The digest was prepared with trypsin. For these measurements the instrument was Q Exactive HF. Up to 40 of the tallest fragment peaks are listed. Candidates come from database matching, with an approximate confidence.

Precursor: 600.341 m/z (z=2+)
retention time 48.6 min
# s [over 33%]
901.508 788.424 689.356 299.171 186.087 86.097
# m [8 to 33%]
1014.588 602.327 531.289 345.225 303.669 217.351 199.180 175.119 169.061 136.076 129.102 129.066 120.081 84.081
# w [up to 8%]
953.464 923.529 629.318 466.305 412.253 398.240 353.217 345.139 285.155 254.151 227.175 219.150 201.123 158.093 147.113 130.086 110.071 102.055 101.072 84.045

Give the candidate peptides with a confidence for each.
{"GQIIVSAGEIGR": 0.99}

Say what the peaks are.
175.119: y1
345.225: y3
531.289: y5
602.327: y6
689.356: y7
788.424: y8
901.508: y9
1014.588: y10
186.087: b2
299.171: b3
412.253: b4
169.061: b2-NH3
158.093: a2
129.066: internal AG
199.180: internal II-CO
227.175: internal II
345.139: internal SAGE
84.045: immonium E-H2O
86.097: immonium L/I
101.072: immonium Q
102.055: immonium E

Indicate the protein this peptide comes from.
Cys-tRNA(Pro)/Cys-tRNA(Cys) deacylase (IGS65_004535, A0AAX1K4T4), residues 124 to 135.

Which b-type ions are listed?
b2, b3 and b4.